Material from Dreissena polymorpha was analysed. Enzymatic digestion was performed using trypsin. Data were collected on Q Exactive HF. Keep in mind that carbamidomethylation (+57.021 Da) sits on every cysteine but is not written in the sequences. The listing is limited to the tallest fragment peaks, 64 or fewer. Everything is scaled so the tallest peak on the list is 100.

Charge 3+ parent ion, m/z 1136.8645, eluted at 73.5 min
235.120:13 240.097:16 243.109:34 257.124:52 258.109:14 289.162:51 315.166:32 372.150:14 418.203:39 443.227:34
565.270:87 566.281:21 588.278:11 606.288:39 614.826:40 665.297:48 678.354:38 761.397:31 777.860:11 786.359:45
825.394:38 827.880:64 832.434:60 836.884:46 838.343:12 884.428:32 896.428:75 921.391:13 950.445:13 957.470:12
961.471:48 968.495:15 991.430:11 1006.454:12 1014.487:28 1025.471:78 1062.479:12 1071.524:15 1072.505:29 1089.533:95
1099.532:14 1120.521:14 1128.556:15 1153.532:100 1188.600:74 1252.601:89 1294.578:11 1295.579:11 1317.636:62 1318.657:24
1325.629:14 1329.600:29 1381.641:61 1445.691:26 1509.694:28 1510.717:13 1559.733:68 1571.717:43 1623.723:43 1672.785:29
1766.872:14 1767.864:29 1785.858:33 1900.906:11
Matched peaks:
- y2, 289.162
- y3, 418.203
- y4, 565.270
- y5, 678.354
- y6, 825.394
- y7, 896.428
- y8, 1025.471
- y9, 1153.532
- y10, 1252.601
- y11, 1381.641
- y12, 1509.694
- y13, 1623.723
- b3, 315.166
- b4, 443.227
- b5, 606.288
- b8, 968.495
- b9, 1099.532
- b11, 1329.600
- b11++, 665.297
- b13, 1571.717
- b13++, 786.359
- b14, 1672.785
- b14++, 836.884
- b15, 1785.858
- b16++, 950.445
- b17++, 1014.487
- y6-CH4SO, 761.397
- y7-CH4SO, 832.434
- y8-CH4SO, 961.471
- y9-CH4SO, 1089.533
- y10-CH4SO, 1188.600
- y11-CH4SO, 1317.636
- y12-CH4SO, 1445.691
- y13-CH4SO, 1559.733
- b5-H2O, 588.278
- b14-H2O++, 827.880
- b15-H2O++, 884.428
- PH internal, 235.120
- QE-H2O internal, 240.097
- NQ internal, 243.109
- QQ internal, 257.124
- QE internal, 258.109
- NQE internal, 372.150
Top hit: SVQQYKPHMDDLETINQEVQEAM(ox)IFENR 99%
PTMs: oxidation on M23
Error: -1.3 ppm
Matched intensity: 85%
Cleavages seen: 20 of 27
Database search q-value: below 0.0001
Source protein: F-actin cross-linking protein (DPMN_090261, A0A9D4KXE1)
Location: 675-702
Species: Dreissena polymorpha
Observed mass: 3407.572 Da